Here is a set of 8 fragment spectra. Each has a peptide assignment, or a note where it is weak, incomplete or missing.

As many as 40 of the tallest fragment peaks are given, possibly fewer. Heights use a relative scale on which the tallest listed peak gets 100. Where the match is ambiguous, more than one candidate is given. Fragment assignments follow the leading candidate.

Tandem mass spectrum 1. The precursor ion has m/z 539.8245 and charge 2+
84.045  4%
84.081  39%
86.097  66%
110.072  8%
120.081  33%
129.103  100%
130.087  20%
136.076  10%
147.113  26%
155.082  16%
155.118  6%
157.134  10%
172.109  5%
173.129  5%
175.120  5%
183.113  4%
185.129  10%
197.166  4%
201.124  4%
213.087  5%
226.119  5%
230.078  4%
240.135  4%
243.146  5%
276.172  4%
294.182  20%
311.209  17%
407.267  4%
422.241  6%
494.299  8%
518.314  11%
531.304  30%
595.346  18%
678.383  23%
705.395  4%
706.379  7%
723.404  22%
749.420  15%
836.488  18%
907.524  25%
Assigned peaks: -
What it could be: no reliable match
Neutral mass: 1077.634 Da

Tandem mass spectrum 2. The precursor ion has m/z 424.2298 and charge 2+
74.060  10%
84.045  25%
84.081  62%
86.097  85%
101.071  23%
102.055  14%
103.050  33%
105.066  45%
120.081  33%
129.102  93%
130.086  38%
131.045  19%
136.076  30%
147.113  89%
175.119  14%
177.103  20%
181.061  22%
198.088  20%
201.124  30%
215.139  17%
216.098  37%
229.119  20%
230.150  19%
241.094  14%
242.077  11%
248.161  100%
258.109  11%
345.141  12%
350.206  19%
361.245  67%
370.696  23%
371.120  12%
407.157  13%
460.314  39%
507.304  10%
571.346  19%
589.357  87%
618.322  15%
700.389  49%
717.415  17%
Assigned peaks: 74.060 -> imm. T; 84.045 -> imm. E-H2O; 84.081 -> imm. K-NH3; 86.097 -> imm. L/I; 101.071 -> imm. Q; 102.055 -> a1; 129.102 -> y1-H2O; 130.086 -> y1-NH3; 147.113 -> y1; 201.124 -> int. EV-CO; 215.139 -> int. LT; 229.119 -> int. EV; 230.150 -> y2-H2O; 248.161 -> y2; 258.109 -> b2; 350.206 -> y6-H2O++; 361.245 -> y3; 460.314 -> y4; 571.346 -> y5-H2O; 589.357 -> y5; 700.389 -> y6-NH3; 717.415 -> y6
What it could be:
  (+42.01)-SQEVLTK selected as M+1 [0.90]
Elemental formula: C36H63N9O14 | Explained intensity: 71% | Neutral mass: 846.445 Da (M+1 peak)

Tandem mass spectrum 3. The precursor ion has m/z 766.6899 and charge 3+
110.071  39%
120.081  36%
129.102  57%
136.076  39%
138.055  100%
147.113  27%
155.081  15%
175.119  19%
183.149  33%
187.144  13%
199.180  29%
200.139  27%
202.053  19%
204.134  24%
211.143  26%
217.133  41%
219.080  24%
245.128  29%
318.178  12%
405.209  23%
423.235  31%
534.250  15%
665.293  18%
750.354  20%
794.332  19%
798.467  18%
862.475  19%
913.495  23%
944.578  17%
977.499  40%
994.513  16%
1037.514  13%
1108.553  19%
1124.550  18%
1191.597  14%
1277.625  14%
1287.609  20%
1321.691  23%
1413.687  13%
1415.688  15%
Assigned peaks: 110.071 -> imm. H; 120.081 -> imm. F; 129.102 -> y1-H2O; 136.076 -> imm. Y; 147.113 -> y1; 155.081 -> b2-CH4SO; 204.134 -> y2; 219.080 -> b2; 318.178 -> y3; 405.209 -> y4; 534.250 -> y5; 665.293 -> y6; 794.332 -> y7; 1413.687 -> y12
What it could be:
  AM(+15.99)ENFYLHLQQLEMESNGK [0.99]
Elemental formula: C99H152N26O33S2 | Precursor mass error: +1.0 ppm | Explained intensity: 36% | Neutral mass: 2297.048 Da

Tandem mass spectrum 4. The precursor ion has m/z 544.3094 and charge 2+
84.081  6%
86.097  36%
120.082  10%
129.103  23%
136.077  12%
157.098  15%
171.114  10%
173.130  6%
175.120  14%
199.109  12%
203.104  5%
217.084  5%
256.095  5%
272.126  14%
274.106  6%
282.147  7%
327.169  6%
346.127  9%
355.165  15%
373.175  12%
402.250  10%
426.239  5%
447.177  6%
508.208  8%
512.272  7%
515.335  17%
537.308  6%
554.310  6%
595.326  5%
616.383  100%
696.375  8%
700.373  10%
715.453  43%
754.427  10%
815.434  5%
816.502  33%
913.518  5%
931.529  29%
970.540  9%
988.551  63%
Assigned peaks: -
What it could be: unassigned
Neutral mass: 1086.604 Da

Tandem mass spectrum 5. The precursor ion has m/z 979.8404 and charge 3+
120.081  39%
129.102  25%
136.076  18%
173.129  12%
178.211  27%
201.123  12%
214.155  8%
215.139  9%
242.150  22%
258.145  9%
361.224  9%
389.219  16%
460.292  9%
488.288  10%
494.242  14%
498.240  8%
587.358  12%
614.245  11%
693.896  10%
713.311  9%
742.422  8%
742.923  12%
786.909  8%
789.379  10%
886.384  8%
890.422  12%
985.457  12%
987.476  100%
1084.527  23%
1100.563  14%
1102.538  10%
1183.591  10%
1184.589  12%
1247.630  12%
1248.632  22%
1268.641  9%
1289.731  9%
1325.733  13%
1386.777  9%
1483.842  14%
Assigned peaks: -
What it could be: none found
Neutral mass: 2936.499 Da

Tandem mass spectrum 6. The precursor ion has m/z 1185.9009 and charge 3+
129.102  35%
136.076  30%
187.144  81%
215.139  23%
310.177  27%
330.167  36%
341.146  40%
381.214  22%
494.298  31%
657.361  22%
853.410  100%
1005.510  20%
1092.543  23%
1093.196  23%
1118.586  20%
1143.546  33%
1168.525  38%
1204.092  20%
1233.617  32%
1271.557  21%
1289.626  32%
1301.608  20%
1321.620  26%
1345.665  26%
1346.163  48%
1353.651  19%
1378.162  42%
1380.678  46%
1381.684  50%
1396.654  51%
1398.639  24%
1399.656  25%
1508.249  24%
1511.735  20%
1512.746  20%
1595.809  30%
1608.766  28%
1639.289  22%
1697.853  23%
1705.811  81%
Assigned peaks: -
What it could be: unknown
Neutral mass: 3554.681 Da

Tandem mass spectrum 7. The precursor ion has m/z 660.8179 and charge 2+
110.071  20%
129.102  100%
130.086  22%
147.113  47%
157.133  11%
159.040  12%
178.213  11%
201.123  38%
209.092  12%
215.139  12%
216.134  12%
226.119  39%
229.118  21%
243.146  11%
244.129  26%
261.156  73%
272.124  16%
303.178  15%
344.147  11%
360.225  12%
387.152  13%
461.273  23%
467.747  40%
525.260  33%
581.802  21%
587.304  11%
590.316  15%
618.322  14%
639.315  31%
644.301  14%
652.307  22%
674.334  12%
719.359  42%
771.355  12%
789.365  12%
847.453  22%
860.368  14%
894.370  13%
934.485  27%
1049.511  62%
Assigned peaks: 129.102 -> y1-H2O; 130.086 -> y1-NH3; 147.113 -> y1; 201.123 -> int. TV; 216.134 -> int. SK; 229.118 -> int. ID; 243.146 -> y2-H2O; 244.129 -> y2-NH3; 261.156 -> y2; 360.225 -> y3; 461.273 -> y4; 467.747 -> y8++; 525.260 -> y9++; 581.802 -> y10++; 590.316 -> y5; 719.359 -> y6; 847.453 -> y7; 934.485 -> y8; 1049.511 -> y9
What it could be:
  (+42.01)-DIDSKEETVNK selected as M+1 [0.90]
Elemental formula: C54H90N14O24 | Explained intensity: 66% | Neutral mass: 1319.621 Da (M+1 peak)

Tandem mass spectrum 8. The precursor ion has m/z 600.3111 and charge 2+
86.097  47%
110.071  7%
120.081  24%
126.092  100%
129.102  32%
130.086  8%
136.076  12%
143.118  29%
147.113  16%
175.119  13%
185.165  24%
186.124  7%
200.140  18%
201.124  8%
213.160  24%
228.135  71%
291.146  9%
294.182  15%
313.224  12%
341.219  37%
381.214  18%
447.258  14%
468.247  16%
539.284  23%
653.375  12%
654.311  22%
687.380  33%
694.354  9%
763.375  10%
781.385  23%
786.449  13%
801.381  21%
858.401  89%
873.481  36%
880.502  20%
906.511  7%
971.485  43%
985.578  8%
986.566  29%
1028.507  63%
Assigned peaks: -
What it could be: no confident match
Neutral mass: 1198.608 Da

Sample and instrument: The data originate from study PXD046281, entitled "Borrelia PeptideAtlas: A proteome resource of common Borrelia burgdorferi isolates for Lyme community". Organism: Borreliella burgdorferi. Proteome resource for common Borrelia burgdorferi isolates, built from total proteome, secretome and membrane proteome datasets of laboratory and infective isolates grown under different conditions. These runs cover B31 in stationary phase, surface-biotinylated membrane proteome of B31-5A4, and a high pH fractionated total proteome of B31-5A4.